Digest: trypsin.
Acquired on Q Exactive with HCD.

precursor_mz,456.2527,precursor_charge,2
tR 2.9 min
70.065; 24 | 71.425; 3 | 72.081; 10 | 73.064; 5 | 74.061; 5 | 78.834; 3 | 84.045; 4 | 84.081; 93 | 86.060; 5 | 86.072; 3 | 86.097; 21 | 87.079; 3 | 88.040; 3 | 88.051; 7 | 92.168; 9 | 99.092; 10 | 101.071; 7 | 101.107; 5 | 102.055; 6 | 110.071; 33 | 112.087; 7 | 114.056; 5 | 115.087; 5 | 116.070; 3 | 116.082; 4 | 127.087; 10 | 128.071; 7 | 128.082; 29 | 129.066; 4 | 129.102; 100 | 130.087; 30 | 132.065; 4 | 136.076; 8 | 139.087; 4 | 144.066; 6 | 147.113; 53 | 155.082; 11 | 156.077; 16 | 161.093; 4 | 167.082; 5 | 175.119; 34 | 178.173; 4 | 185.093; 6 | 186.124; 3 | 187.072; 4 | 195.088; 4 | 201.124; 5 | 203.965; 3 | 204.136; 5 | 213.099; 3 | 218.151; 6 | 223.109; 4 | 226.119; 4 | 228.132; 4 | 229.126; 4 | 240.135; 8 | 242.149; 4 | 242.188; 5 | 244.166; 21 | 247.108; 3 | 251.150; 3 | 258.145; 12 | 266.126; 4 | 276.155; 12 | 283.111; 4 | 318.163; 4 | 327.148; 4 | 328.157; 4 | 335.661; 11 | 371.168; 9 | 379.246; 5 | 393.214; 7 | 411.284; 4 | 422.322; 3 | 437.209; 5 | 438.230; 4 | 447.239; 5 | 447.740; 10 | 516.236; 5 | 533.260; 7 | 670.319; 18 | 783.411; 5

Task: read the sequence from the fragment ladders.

The 2+ precursor at m/z 456.2527 corresponds to a neutral mass of 910.491 Da.

Beginning at water plus a proton (19.018), read the y ions from the C-terminus:
y1 147.113: +128.095 = K
y2 276.155: +129.042 = E
y4 533.260: +257.105 = a gap that may be A + W, or E + Q (this step gives no order)
y5 670.319: +137.059 = H
y6 783.411: +113.092 = L/I
MH+ minus the last y ion: 128.09 = K

Series: b; read from: N-terminus; start: a proton (1.007):
b2 242.188: +241.181 = a gap that may be K + L/I (this step gives no order)
b3 379.246: +137.058 = H

What the steps support is KLH{257.105}EK; they leave the rest open. I and L are not distinguished.

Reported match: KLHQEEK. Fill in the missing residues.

QE accounts for the 257.105 gap (calc. 257.101).
Its calculated mass is 910.487 Da, and the precursor gives 910.491.

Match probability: 98%
Fragment matches: 129.102 (y1-H2O), 84.081 (immonium K-NH3), 147.113 (y1), 110.071 (immonium H), 130.087 (y1-NH3), 86.097 (immonium L/I), 670.319 (y5), 258.145 (y2-H2O), 276.155 (y2), 335.661 (y5²⁺), 447.740 (precursor-NH3²⁺), 101.071 (immonium Q), 533.260 (y4), 102.055 (immonium E), 101.107 (a1), 783.411 (y6), 516.236 (y4-NH3), 242.188 (b2), 447.239 (precursor-H2O²⁺), 379.246 (b3), 327.148 (y5-NH3²⁺), 84.045 (immonium E-H2O)